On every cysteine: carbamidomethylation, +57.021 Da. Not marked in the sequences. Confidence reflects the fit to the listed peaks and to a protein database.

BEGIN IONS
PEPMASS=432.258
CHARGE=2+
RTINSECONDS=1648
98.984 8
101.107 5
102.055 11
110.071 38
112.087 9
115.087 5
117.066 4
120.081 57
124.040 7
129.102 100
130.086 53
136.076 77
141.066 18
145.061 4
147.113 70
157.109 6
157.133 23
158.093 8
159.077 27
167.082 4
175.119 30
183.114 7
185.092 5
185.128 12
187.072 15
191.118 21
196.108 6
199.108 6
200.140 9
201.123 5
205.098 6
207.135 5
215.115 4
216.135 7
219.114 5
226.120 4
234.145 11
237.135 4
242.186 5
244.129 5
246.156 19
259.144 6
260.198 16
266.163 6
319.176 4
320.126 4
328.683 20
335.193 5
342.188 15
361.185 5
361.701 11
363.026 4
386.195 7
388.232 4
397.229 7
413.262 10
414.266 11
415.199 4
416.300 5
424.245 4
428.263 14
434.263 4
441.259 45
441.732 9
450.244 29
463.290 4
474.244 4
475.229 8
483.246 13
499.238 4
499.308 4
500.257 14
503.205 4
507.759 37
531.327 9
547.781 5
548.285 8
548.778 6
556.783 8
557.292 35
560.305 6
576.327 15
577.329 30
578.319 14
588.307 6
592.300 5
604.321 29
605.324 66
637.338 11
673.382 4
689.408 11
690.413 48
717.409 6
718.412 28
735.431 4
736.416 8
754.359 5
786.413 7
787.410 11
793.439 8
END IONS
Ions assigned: y1+ +K 147.113 | y2+ +L 260.198 | b3+ +RGQ 342.188 | b4+ +V 441.259 | b5+ +Y 604.321 | b6+ +L 717.409 | y1-H2O+ 129.102 | y1-NH3+ 130.086 | y2-H2O+ 242.186 | a4+ 413.262 | a5+ 576.327 | a6+ 689.408 | K immonium 101.107 | R-NH3 immonium 112.087 | Y immonium 136.076
Candidates, best first:
  RGQVYLK	fair, 80%
Measured neutral mass: 862.501 Da
Looks chimeric with: IAFGDSKDKTSK (3+), giving b2+ 185.128 | y2+ 234.145 | y3+ 335.193 | y4+ 463.290 | y5+ 578.319 | y7+ 793.439

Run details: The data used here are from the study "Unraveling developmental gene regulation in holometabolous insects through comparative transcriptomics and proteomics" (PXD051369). Sample: Bombyx mori. Sample conditions: material: whole animal; time: egg, freshly laid (white); stage: egg. Protease for the digest: trypsin. Acquisition details: instrument Orbitrap Exploris 480, fragmentation HCD.